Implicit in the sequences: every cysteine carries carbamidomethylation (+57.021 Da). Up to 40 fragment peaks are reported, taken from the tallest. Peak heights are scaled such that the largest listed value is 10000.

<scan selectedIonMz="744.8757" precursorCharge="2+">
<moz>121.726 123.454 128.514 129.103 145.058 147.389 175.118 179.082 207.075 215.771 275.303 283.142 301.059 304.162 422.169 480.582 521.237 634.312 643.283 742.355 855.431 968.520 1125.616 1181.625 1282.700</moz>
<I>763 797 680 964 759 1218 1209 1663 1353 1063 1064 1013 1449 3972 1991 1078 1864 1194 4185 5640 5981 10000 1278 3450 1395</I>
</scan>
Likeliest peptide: (carb)-YTGGVILVSHDER 90%
Modifications: carbamylation on the N-terminus; Elemental formula: C64H101N19O22; Mass error: -0.0 ppm; Intensity explained: 78%; Order taken from the database: S9-D11
Marked peaks:
175.118  y1
179.082  a1
207.075  b1
304.162  y2
422.169  b4
521.237  b5
634.312  b6
643.283  y5
742.355  y6
855.431  y7
968.520  y8
1181.625  y11
1282.700  y12

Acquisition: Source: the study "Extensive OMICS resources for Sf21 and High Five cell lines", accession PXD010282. The study covers Spodoptera frugiperda and Trichoplusia ni. Sample conditions: strain: High Five; material: cells; extract: tryptic peptides, high pH reversed-phase prefractionated; method: MaxQuant Andromeda peak list, HCD FTMS. The protein sample was treated with trypsin for digestion. The software merged each recognised isotope cluster into one peak at charge 1.